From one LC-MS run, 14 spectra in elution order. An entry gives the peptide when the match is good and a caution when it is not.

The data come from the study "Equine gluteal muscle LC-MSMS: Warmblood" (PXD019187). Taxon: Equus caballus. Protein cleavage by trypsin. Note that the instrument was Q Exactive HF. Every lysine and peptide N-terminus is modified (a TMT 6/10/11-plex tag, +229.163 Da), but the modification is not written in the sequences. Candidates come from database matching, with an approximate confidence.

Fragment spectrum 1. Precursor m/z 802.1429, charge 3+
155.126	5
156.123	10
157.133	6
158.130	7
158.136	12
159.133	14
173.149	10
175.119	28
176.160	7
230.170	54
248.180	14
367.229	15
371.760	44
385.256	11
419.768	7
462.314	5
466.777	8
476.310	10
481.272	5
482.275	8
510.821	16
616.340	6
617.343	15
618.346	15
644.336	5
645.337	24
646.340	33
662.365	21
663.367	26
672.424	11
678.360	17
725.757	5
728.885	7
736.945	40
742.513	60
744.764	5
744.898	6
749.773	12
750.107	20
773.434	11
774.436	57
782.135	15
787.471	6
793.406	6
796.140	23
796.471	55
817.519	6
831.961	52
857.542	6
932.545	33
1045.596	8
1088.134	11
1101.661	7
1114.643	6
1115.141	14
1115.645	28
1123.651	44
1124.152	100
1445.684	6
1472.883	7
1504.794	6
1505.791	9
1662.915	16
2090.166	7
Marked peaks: {"175.12": "y_1", "385.26": "y_3", "742.51": "y_4", "371.76": "y_4^2+", "857.54": "y_5", "672.42": "y_7^2+", "1472.88": "y_8", "736.95": "y_8^2+", "817.52": "b_3", "932.55": "b_4", "466.78": "b_4^2+", "1662.92": "b_8", "831.96": "b_8^2+", "796.14": "prec-H2O^3+", "796.47": "prec-NH3^3+", "230.17": "tag ion"}
Leading candidate: TKEDEKEDKPIR, probability 99%
Calculated mass: 2403.4145 Da | Intensity explained: 39% | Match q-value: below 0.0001 | Order taken from the database: T1-E3, K6-E7, P10-I11

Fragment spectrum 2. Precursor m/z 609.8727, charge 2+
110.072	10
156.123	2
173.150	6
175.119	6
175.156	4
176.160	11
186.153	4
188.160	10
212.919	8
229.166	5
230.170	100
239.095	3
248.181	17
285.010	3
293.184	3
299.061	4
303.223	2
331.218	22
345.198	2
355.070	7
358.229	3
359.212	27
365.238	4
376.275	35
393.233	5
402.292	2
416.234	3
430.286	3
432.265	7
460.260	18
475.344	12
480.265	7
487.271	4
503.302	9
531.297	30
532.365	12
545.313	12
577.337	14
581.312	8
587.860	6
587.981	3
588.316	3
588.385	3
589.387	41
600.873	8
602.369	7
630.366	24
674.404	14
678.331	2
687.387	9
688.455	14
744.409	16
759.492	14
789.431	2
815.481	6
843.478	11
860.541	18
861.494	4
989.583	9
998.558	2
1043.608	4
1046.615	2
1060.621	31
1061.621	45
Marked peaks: {"376.28": "y_1", "475.34": "y_2", "532.37": "y_3", "589.39": "y_4", "688.46": "y_5", "759.49": "y_6", "860.54": "y_7", "359.21": "b_1", "460.26": "b_2", "531.30": "b_3", "630.37": "b_4", "687.39": "b_5", "744.41": "b_6", "843.48": "b_7", "331.22": "a_1", "432.27": "a_2", "503.30": "a_3", "602.37": "a_4", "815.48": "a_7", "600.87": "prec-H2O^2+", "230.17": "tag ion"}
Leading candidate: ETAVGGVK, probability 99%
Calculated mass: 1217.7385 Da | Intensity explained: 59% | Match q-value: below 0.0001 | Order taken from the database: none

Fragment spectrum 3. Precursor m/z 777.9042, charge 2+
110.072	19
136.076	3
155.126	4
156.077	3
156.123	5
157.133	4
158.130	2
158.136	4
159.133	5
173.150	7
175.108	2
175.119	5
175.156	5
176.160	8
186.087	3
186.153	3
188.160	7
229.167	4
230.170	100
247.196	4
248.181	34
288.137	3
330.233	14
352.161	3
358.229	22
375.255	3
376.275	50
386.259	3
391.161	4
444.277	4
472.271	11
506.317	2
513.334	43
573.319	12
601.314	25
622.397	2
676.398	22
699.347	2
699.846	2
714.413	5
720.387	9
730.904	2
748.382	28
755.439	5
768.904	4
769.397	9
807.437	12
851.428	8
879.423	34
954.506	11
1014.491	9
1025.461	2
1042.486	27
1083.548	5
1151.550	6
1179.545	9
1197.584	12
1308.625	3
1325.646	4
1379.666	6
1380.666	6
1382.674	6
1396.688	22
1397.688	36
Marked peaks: {"376.28": "y_1", "513.33": "y_2", "676.40": "y_3", "807.44": "y_4", "954.51": "y_5", "1083.55": "y_6", "1197.58": "y_7", "358.23": "b_1", "472.27": "b_2", "601.31": "b_3", "748.38": "b_4", "879.42": "b_5", "1042.49": "b_6", "1179.55": "b_7", "1025.46": "b_6-NH3", "330.23": "a_1", "444.28": "a_2", "573.32": "a_3", "720.39": "a_4", "851.43": "a_5", "1014.49": "a_6", "1151.55": "a_7", "768.90": "prec-H2O^2+", "769.40": "prec-NH3^2+", "391.16": "int(NEF)", "110.07": "Imm-H", "136.08": "Imm-Y", "230.17": "tag ion"}
Leading candidate: QNEFMYHK, probability 99%
Calculated mass: 1553.8066 Da | Intensity explained: 70% | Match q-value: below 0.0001 | Order taken from the database: none

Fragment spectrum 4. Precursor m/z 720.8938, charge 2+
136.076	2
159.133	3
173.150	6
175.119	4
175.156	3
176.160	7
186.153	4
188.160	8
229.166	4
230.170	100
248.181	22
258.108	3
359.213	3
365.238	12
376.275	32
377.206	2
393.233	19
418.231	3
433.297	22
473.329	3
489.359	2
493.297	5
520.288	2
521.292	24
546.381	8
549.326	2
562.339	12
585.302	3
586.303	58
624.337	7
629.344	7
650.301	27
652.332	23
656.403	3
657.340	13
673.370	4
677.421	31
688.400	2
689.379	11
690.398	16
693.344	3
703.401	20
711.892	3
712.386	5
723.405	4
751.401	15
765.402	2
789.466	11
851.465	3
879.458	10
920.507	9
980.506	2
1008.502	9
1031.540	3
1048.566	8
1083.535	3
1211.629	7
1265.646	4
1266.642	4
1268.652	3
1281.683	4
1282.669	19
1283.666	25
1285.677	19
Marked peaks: {"376.28": "y_1", "433.30": "y_2", "562.34": "y_3", "690.40": "y_4", "789.47": "y_5", "920.51": "y_6", "1048.57": "y_7", "393.23": "b_1", "521.29": "b_2", "652.33": "b_3", "751.40": "b_4", "879.46": "b_5", "1008.50": "b_6", "673.37": "y_4-NH3", "1031.54": "y_7-NH3", "365.24": "a_1", "493.30": "a_2", "624.34": "a_3", "723.41": "a_4", "851.47": "a_5", "980.51": "a_6", "711.89": "prec-H2O^2+", "712.39": "prec-NH3^2+", "136.08": "Imm-Y", "230.17": "tag ion"}
Leading candidate: YQMVQEGK, probability 99%
Calculated mass: 1439.7848 Da | Intensity explained: 50% | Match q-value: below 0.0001 | Order taken from the database: none

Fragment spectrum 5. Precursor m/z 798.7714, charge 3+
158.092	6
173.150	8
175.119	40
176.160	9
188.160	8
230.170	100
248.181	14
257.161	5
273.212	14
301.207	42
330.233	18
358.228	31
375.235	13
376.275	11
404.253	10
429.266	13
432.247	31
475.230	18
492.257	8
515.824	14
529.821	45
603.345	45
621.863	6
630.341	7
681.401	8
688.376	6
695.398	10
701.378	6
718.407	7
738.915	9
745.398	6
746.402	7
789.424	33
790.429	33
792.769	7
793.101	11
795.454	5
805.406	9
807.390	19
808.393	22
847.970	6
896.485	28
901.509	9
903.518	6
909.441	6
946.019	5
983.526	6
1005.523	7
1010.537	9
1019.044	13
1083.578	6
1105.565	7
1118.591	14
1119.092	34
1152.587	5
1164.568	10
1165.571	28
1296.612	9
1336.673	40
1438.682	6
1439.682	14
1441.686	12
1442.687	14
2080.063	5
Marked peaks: {"175.12": "y_1", "375.24": "y_3", "603.35": "y_5", "805.41": "y_7", "1005.52": "y_9", "1152.59": "y_10", "1336.67": "y_12", "983.53": "y_17^2+", "1019.04": "y_18^2+", "358.23": "b_1", "429.27": "b_2", "630.34": "b_5", "701.38": "b_6", "529.82": "b_7^2+", "621.86": "b_9^2+", "695.40": "b_10^2+", "738.92": "b_11^2+", "795.45": "b_12^2+", "896.49": "b_14^2+", "946.02": "b_15^2+", "1010.54": "b_16^2+", "158.09": "y_1-NH3", "257.16": "y_2-NH3", "330.23": "a_1", "792.77": "prec-H2O^3+", "793.10": "prec-NH3^3+", "230.17": "tag ion"}
Leading candidate: QAGGSAKPSFSISDVETVR, probability 99%
Calculated mass: 2393.2956 Da | Intensity explained: 49% | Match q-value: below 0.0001 | Order taken from the database: G3-S5, P8-S9, S13-D14, T17-V18

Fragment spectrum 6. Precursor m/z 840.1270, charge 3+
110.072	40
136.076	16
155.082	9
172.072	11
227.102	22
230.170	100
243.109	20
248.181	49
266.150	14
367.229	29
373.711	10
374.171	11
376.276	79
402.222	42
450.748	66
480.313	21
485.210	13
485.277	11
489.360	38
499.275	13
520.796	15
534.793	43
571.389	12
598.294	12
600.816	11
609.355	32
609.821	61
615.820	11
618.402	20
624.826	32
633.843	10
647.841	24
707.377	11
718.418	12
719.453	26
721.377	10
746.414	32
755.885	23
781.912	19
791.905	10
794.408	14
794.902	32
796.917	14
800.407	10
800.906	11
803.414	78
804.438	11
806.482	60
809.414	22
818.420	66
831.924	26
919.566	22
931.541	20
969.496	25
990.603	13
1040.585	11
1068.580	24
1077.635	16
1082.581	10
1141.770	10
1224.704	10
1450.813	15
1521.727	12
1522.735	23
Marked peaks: {"376.28": "y_1", "489.36": "y_2", "618.40": "y_3", "719.45": "y_4", "806.48": "y_5", "919.57": "y_6", "990.60": "y_7", "1077.64": "y_8", "1224.70": "y_9", "367.23": "b_1", "480.31": "b_2", "609.36": "b_3", "746.41": "b_4", "373.71": "b_4^2+", "402.22": "b_5^2+", "450.75": "b_6^2+", "499.28": "b_7^2+", "1068.58": "b_8", "534.79": "b_8^2+", "647.84": "b_10^2+", "721.38": "b_11^2+", "800.41": "b_13^2+", "755.89": "b_12-H2O^2+", "718.42": "a_4", "1040.59": "a_8", "155.08": "int(GP)", "227.10": "int(PE)", "266.15": "int(PPA)", "374.17": "int(PEF)", "110.07": "Imm-H", "230.17": "tag ion", "800.91": "b_13^2+ isotope"}
Leading candidate: HIEHGPPAPEFSALSTEIK, probability 99%
Calculated mass: 2517.3633 Da | Intensity explained: 56% | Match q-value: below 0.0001 | Order taken from the database: P9-E10

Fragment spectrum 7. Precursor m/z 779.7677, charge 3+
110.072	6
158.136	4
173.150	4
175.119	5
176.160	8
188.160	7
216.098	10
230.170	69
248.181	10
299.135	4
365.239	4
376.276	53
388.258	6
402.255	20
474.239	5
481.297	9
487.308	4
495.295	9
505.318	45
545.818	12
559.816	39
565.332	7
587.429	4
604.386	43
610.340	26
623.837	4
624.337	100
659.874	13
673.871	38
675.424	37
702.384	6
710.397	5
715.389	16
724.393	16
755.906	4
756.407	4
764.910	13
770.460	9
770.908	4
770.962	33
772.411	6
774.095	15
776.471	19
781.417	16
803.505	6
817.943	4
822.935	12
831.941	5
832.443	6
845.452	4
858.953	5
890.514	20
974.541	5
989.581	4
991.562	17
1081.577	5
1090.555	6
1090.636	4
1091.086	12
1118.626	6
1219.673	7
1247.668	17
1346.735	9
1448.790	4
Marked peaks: {"376.28": "y_1", "505.32": "y_2", "604.39": "y_3", "675.42": "y_4", "776.47": "y_5", "890.51": "y_6", "991.56": "y_7", "1090.64": "y_8", "545.82": "y_8^2+", "1219.67": "y_9", "610.34": "y_9^2+", "587.43": "b_1", "803.51": "b_3", "402.26": "b_3^2+", "989.58": "b_4", "495.30": "b_4^2+", "1118.63": "b_5", "559.82": "b_5^2+", "1247.67": "b_6", "624.34": "b_6^2+", "1346.74": "b_7", "673.87": "b_7^2+", "724.39": "b_8^2+", "781.42": "b_9^2+", "831.94": "b_10^2+", "487.31": "y_2-H2O", "974.54": "y_7-NH3", "715.39": "b_8-H2O^2+", "772.41": "b_9-H2O^2+", "822.94": "b_10-H2O^2+", "858.95": "b_11-NH3^2+", "774.10": "prec-NH3^3+", "216.10": "int(TN)", "230.17": "tag ion", "832.44": "b_10^2+ isotope"}
Leading candidate: KSEWEEVTNTAVEK, probability 99%
Calculated mass: 2336.2832 Da | Intensity explained: 78% | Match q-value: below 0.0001 | Order taken from the database: S2-E3

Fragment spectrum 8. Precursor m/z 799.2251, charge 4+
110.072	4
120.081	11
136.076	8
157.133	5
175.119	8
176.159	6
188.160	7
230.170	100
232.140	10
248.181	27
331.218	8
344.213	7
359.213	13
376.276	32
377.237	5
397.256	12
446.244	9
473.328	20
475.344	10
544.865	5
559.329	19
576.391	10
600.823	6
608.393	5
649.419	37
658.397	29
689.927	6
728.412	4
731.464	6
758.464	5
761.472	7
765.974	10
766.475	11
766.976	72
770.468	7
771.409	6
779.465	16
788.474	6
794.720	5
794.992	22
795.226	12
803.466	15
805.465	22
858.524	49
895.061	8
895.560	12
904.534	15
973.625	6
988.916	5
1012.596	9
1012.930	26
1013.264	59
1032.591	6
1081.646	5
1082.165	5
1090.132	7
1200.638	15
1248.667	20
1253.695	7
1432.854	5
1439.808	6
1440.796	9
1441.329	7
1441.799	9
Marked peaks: {"376.28": "y_1", "475.34": "y_2", "576.39": "y_3", "761.47": "y_5", "858.52": "y_6", "608.39": "y_7^2+", "689.93": "y_8^2+", "794.99": "y_10^2+", "973.63": "y_11^2+", "649.42": "y_11^3+", "359.21": "b_1", "446.24": "b_2", "559.33": "b_3", "658.40": "b_4", "805.47": "b_5", "904.53": "b_6", "1032.59": "b_7", "1248.67": "b_9", "803.47": "b_10^2+", "779.47": "b_14^3+", "344.21": "y_4-NH3^2+", "331.22": "a_1", "794.72": "prec-H2O^4+", "731.46": "int(KPIY)", "120.08": "Imm-F", "136.08": "Imm-Y", "230.17": "tag ion"}
Leading candidate: ESLVFVQTDKPIYKPGQTVK, probability 99%
Calculated mass: 3192.8934 Da | Intensity explained: 53% | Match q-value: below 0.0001 | Order taken from the database: T8-D9, P11-I12, G16-Q17

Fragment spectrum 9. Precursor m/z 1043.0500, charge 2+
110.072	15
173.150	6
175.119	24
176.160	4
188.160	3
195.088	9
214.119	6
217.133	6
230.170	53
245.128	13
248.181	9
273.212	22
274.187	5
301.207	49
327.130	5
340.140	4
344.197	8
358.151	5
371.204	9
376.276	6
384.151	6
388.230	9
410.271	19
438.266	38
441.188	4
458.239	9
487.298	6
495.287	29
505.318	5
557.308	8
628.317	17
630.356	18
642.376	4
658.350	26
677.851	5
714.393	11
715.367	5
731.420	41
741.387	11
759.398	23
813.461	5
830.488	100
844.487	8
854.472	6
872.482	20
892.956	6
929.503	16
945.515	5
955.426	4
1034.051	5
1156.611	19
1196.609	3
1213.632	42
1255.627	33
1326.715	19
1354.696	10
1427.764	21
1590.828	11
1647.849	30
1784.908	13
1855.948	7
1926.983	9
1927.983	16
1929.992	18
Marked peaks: {"175.12": "y_1", "274.19": "y_2", "388.23": "y_3", "487.30": "y_4", "731.42": "y_6", "830.49": "y_7", "945.52": "y_8", "1156.61": "y_10", "1213.63": "y_11", "1326.72": "y_12", "1427.76": "y_13", "1590.83": "y_14", "1647.85": "y_15", "1784.91": "y_16", "892.96": "y_16^2+", "301.21": "b_1", "438.27": "b_2", "495.29": "b_3", "658.35": "b_4", "759.40": "b_5", "872.48": "b_6", "929.50": "b_7", "1255.63": "b_10", "628.32": "b_10^2+", "1354.70": "b_11", "677.85": "b_11^2+", "371.20": "y_3-NH3", "813.46": "y_7-NH3", "1196.61": "y_11-NH3", "741.39": "b_5-H2O", "854.47": "b_6-H2O", "273.21": "a_1", "410.27": "a_2", "630.36": "a_4", "844.49": "a_6", "1034.05": "prec-H2O^2+", "195.09": "int(HG)", "214.12": "int(VN)", "217.13": "int(PF-CO)", "245.13": "int(PF)", "327.13": "int(PND)", "344.20": "int(VPF)", "358.15": "int(HGY)", "384.15": "int(GPND)", "458.24": "int(PFVN)", "557.31": "int(PFVNV)", "110.07": "Imm-H", "230.17": "tag ion"}
Leading candidate: AHGYTLGPNDVPFVNVR, probability 99%
Calculated mass: 2084.1006 Da | Intensity explained: 88% | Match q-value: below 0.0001 | Order taken from the database: P8-N9, P12-F13

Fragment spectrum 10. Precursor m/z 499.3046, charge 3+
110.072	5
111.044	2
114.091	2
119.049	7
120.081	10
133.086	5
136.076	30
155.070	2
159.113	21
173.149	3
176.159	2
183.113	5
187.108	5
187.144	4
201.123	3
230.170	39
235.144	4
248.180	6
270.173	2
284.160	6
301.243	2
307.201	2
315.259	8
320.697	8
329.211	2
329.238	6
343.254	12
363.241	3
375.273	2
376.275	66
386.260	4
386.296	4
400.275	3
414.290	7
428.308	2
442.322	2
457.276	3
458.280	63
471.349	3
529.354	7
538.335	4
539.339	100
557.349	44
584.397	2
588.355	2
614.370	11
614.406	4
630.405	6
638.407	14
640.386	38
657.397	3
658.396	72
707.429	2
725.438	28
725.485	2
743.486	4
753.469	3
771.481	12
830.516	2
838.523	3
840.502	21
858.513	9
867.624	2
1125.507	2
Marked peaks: {"376.28": "y_1", "539.34": "y_2", "270.17": "y_2^2+", "638.41": "y_3", "725.44": "y_4", "838.52": "y_5", "343.25": "b_1", "458.28": "b_2", "557.35": "b_3", "658.40": "b_4", "771.48": "b_5", "858.51": "b_6", "707.43": "y_4-H2O", "640.39": "b_4-H2O", "753.47": "b_5-H2O", "840.50": "b_6-H2O", "315.26": "a_1", "529.35": "a_3", "630.41": "a_4", "743.49": "a_5", "830.52": "a_6", "159.11": "int(SV-CO)", "183.11": "int(VT-H2O)", "187.11": "int(SV)", "201.12": "int(VT)", "136.08": "Imm-Y", "230.17": "tag ion"}
Leading candidate: IDVTISVYK, probability 99%
Calculated mass: 1494.9063 Da | Intensity explained: 82% | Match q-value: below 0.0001 | Order taken from the database: none

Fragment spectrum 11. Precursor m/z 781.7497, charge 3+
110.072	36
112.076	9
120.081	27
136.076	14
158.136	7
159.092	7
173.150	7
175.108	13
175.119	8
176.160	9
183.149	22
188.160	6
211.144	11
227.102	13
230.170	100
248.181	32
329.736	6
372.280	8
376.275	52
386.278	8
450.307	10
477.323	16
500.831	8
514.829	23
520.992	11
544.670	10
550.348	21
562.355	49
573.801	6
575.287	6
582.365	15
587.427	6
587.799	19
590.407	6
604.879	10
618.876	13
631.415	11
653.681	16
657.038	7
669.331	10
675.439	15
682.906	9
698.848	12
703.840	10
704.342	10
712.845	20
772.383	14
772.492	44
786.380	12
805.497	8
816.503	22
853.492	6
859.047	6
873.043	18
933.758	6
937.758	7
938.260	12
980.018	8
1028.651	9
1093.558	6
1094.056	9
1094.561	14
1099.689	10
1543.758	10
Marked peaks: {"376.28": "y_1", "562.36": "y_2", "675.44": "y_3", "772.49": "y_4", "575.29": "b_3", "587.80": "b_9^2+", "669.33": "b_10^2+", "712.85": "b_11^2+", "786.38": "b_12^2+", "703.84": "b_11-H2O^2+", "120.08": "Imm-F", "136.08": "Imm-Y", "159.09": "Imm-W", "230.17": "tag ion", "704.34": "b_11-H2O^2+ isotope"}
Leading candidate: ETDRGVSAEYSFPIWK, probability 99%
Calculated mass: 2342.2312 Da | Intensity explained: 41% | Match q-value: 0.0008 | Order taken from the database: E1-D3, R4-E9

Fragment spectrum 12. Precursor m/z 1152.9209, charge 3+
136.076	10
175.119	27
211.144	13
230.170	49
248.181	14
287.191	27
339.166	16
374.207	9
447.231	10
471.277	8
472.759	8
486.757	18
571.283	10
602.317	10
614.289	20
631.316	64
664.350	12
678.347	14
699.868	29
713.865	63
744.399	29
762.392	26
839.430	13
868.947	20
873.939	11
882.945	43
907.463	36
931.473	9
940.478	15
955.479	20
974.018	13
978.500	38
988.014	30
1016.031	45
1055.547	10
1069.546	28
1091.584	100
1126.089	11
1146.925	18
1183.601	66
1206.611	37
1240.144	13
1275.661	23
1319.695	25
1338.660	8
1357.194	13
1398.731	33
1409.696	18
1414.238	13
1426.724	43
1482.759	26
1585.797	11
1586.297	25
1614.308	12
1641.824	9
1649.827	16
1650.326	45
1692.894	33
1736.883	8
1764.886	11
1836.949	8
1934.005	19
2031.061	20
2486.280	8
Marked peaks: {"175.12": "y_1", "447.23": "y_5", "631.32": "y_7", "744.40": "y_8", "907.46": "y_9", "978.50": "y_10", "1091.58": "y_11", "1206.61": "y_12", "1319.70": "y_13", "1482.76": "y_14", "1692.89": "y_16", "1836.95": "y_18", "1934.01": "y_19", "2031.06": "y_20", "1016.03": "y_20^2+", "1585.80": "y_34^2+", "287.19": "b_1", "471.28": "b_3", "486.76": "b_9^2+", "678.35": "b_14^2+", "1426.72": "b_15", "713.87": "b_15^2+", "762.39": "b_16^2+", "839.43": "b_18^2+", "1764.89": "b_19", "882.95": "b_19^2+", "931.47": "b_20^2+", "988.01": "b_21^2+", "1126.09": "b_23^2+", "1183.60": "b_24^2+", "1240.14": "b_25^2+", "1275.66": "b_26^2+", "1357.19": "b_27^2+", "1641.82": "b_34^2+", "614.29": "y_7-NH3", "955.48": "b_9-NH3", "1338.66": "b_14-NH3", "1409.70": "b_15-NH3", "873.94": "b_19-H2O^2+", "1398.73": "a_15", "1736.88": "a_19", "1146.93": "prec-H2O^3+", "211.14": "int(PI)", "339.17": "int(PPGS)", "374.21": "int(PIY)", "602.32": "int(PIYLD)", "136.08": "Imm-Y", "230.17": "tag ion", "1586.30": "y_34^2+ isotope"}
Leading candidate: GPSGSGGSRPGASAAPPGSPIYLDLAYLPSGGSAR, probability 99%
Calculated mass: 3455.7636 Da | Intensity explained: 83% | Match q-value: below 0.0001 | Order taken from the database: P2-S3, G4-R9, P10-A14, P29-S30, G31-A34

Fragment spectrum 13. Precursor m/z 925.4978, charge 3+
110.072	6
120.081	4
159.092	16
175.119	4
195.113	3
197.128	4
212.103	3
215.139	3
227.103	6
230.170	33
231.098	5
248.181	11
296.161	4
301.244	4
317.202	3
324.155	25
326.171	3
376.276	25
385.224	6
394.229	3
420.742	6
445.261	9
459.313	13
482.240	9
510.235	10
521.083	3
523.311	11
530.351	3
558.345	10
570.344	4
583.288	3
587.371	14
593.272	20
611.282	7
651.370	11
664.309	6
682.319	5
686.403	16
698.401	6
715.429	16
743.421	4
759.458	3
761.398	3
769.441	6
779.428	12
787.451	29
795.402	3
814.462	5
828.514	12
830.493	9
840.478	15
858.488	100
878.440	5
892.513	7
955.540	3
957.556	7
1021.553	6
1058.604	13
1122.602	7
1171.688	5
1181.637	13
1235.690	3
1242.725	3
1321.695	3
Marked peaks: {"376.28": "y_1", "523.31": "y_2", "651.37": "y_3", "779.43": "y_4", "892.51": "y_5", "1021.55": "y_6", "1122.60": "y_7", "1235.69": "y_8", "317.20": "b_1", "445.26": "b_2", "558.35": "b_3", "686.40": "b_4", "787.45": "b_5", "858.49": "b_6", "955.54": "b_7", "1181.64": "b_9", "459.31": "y_2-CH4SO", "587.37": "y_3-CH4SO", "715.43": "y_4-CH4SO", "828.51": "y_5-CH4SO", "957.56": "y_6-CH4SO", "1058.60": "y_7-CH4SO", "1171.69": "y_8-CH4SO", "1242.73": "y_9-CH4SO", "769.44": "b_5-H2O", "840.48": "b_6-H2O", "530.35": "a_3", "759.46": "a_5", "830.49": "a_6", "195.11": "int(PP)", "197.13": "int(LT-H2O)", "215.14": "int(LT)", "227.10": "int(PE)", "231.10": "int(TE)", "324.16": "int(PPE)", "510.24": "int(PPEW)", "611.28": "int(PPEWT)", "682.32": "int(PPEWTA)", "159.09": "Imm-W", "230.17": "tag ion"}
Leading candidate: SQLQTAPPEWTALTEIQQM(ox)K, probability 99%
Calculated mass: 2773.4726 Da | Intensity explained: 80% | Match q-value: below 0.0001 | Order taken from the database: P8-E9, W10-A12

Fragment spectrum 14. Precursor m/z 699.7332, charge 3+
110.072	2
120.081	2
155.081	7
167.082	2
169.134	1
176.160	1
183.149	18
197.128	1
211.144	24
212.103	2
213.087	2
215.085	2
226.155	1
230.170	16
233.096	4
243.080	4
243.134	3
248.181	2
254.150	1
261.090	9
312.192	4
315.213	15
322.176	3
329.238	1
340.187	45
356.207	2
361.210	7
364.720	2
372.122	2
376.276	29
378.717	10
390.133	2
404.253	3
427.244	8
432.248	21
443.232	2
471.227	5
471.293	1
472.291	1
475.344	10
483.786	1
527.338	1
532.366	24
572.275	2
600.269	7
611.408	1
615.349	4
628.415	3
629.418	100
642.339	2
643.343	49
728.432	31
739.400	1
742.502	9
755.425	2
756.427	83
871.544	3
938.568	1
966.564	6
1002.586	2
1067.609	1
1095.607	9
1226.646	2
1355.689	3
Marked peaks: {"756.43": "y_13^2+", "1226.65": "y_10-H2O", "120.08": "Imm-F", "230.17": "tag ion"}
Leading candidate: RLSAVPFLSSFFQGRR, probability 60% or LEPPEIELDADLRK via the M+1 peak, probability 10%
More than one peptide fits the precursor and some of the fragments.